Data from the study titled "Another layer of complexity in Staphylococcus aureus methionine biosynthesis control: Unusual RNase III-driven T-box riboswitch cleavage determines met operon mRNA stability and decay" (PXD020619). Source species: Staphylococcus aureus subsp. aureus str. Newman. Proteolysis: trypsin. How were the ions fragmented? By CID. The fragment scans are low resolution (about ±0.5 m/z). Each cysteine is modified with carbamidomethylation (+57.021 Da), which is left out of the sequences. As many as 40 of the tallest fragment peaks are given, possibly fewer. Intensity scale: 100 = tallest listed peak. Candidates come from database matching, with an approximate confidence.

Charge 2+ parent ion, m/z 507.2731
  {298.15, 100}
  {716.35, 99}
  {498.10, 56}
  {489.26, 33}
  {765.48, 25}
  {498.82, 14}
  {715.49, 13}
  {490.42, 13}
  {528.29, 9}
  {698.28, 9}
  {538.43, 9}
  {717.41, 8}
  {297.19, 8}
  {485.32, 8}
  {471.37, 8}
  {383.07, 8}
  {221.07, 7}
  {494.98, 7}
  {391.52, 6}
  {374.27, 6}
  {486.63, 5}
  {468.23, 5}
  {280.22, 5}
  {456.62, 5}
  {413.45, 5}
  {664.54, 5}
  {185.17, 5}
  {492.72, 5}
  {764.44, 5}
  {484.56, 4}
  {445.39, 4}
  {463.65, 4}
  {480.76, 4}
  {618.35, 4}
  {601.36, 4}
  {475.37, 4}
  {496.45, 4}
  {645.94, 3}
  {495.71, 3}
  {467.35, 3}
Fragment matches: 185.17 y1 +R[Label:13C(6)15N(4)], 298.15 y2 +I, 413.45 y3 +D, 528.29 y4 +D, 664.54 y5 +K[Label:13C(6)15N(2)], 765.48 y6 +T, 601.36 b5, 716.35 b6 +D, 280.22 y2-18, 468.23 b4-18, 698.28 b6-18, 221.07 a2, 498.10 prec-18(2+), 717.41 b6 M+1
Match: TFTK[Label:13C(6)15N(2)]DDIR[Label:13C(6)15N(4)] [very strong]
Modified residues: a heavy SILAC label on K4 and a heavy SILAC label on R8
Calculated mass: 1012.5308 Da
Mass error: +0.8 ppm
Explained intensity: 64%
Backbone bonds with an ion: 6 of 7
Neutral mass: 1012.532 Da